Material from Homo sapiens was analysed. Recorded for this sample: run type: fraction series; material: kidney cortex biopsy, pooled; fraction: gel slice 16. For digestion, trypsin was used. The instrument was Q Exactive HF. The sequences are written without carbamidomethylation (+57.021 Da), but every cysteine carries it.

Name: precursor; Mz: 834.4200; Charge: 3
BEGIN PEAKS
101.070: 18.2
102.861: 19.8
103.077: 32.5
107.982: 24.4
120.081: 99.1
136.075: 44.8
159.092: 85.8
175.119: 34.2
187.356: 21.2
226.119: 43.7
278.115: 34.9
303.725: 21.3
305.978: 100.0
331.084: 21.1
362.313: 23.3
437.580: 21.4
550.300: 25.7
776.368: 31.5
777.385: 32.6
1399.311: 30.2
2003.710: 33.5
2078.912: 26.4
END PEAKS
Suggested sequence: unknown
Neutral mass: 2500.238 Da